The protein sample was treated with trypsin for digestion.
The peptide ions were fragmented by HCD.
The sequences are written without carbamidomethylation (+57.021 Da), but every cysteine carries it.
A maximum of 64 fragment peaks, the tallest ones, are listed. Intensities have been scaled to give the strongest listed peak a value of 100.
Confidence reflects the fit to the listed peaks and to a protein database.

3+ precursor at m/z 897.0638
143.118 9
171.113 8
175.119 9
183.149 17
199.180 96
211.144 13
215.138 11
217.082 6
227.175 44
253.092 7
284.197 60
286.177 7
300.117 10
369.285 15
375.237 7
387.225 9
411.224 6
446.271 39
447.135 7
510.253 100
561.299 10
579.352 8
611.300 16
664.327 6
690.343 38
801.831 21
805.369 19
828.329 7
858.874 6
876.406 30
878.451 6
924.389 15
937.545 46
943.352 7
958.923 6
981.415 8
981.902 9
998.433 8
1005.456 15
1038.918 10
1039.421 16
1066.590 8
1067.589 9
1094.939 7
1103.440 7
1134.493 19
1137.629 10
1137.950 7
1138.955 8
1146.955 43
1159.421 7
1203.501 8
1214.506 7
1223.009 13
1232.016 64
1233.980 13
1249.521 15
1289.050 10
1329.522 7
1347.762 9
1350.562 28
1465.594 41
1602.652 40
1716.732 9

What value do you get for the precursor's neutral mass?
Neutral mass = 3 × (m/z − 1.00728) = 2688.170 Da.

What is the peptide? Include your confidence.
LLGLSEDDMLHDTDEEADEDALSR
P(correct): 0.99

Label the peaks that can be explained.
y_1 (175.119) | y_3 (375.237) | y_4 (446.271) | y_5 (561.299) | y_6 (690.343) | y_7 (805.369) | y_8 (876.406) | y_9 (1005.456) | y_10 (1134.493) | y_11 (1249.521) | y_12 (1350.562) | y_13 (1465.594) | y_14 (1602.652) | y_14++ (801.831) | y_17++ (981.415) | y_18++ (1038.918) | y_19++ (1103.440) | y_20++ (1146.955) | y_21++ (1203.501) | y_22++ (1232.016) | b_2 (227.175) | b_3 (284.197) | y_19-NH3++ (1094.939) | y_20-H2O++ (1137.950) | y_22-H2O++ (1223.009) | a_2 (199.180) | internal-LG-CO (143.118) | internal-LG (171.113) | internal-SE (217.082) | internal-HD (253.092) | internal-SEDD (447.135) | y_18++ isotope (1039.421)